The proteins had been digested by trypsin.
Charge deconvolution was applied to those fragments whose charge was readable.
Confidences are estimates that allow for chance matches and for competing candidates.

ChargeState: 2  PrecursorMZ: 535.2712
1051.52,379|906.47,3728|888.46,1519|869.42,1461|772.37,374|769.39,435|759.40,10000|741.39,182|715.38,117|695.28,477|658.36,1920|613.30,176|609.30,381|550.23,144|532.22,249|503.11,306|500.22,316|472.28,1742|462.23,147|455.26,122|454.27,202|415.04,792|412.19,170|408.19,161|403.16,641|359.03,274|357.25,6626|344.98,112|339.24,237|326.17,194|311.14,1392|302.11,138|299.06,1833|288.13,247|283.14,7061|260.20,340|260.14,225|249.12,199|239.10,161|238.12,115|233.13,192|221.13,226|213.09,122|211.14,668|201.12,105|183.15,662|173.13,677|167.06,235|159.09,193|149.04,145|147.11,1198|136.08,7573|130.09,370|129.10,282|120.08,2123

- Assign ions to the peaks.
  {"y1": 147.11, "y2": 260.20, "y3": 357.25, "y4": 472.28, "y5": 658.36, "y6": 759.40, "y7": 906.47, "b2": 311.14, "b3": 412.19, "y1-H2O": 129.10, "y1-NH3": 130.09, "y3-H2O": 339.24, "y4-H2O": 454.27, "y6-H2O": 741.39, "y7-H2O": 888.46, "b5-H2O": 695.28, "a2": 283.14, "int. PI-CO": 183.15, "int. PI": 211.14, "int. DP": 213.09, "int. FT-CO": 221.13, "int. FT": 249.12, "int. TW-CO": 260.14, "int. TW": 288.13, "int. WD": 302.11, "int. DPI": 326.17, "int. TWD": 403.16, "int. TWDP": 500.22, "int. FTWD": 550.23, "imm. F": 120.08, "imm. Y": 136.08, "imm. W": 159.09}

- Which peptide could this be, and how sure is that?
  #1 YFTWDPIK (prob. 0.99)

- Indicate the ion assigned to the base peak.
  The ion at m/z 759.40 is y6, corresponding to the last 6 residues (TWDPIK), charge 1+.

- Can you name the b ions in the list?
  b2 and b3.